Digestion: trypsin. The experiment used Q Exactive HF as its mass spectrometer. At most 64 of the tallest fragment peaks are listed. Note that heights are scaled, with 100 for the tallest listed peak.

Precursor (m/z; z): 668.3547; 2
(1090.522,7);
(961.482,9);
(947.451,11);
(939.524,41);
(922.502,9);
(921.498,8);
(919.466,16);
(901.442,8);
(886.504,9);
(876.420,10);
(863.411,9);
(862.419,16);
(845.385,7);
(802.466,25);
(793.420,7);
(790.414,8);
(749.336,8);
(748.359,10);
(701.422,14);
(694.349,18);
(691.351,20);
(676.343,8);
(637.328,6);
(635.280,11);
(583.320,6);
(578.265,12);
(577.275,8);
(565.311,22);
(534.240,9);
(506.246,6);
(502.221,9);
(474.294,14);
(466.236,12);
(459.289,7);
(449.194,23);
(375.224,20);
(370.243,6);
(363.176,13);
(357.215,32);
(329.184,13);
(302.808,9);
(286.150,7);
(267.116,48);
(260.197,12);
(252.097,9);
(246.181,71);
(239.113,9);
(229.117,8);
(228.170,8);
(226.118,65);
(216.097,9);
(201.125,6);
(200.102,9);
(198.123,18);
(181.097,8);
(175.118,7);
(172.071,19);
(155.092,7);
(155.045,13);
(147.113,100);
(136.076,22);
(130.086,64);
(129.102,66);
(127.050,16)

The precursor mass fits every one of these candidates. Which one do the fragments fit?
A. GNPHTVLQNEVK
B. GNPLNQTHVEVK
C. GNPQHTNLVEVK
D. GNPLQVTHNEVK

C. Count the b and y ions that match: 6 for A, 8 for B, 14 for C and 6 for D.

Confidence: confident, 99%
Ions assigned: 129.10 [y1-H2O]; 130.09 [y1-NH3]; 147.11 [y1]; 155.05 [b2-NH3]; 172.07 [b2]; 198.12 [internal PQ-CO]; 201.13 [internal VE-CO]; 216.10 [internal TN]; 226.12 [internal PQ]; 228.17 [y2-H2O]; 229.12 [internal VE]; 239.11 [internal HT]; 246.18 [y2]; 252.10 [b3-NH3]; 329.18 [internal TNL]; 357.22 [y3-H2O]; 363.18 [internal PQH]; 375.22 [y3]; 474.29 [y4]; 506.25 [a5]; 534.24 [b5]; 578.27 [internal PQHTN]; 635.28 [b6]; 691.35 [internal PQHTNL]; 701.42 [y6]; 749.34 [b7]; 802.47 [y7]; 845.39 [b8-NH3]; 862.42 [b8]; 921.50 [y8-H2O]; 922.50 [y8-NH3]; 939.52 [y8]; 961.48 [b9]; 1090.52 [b10]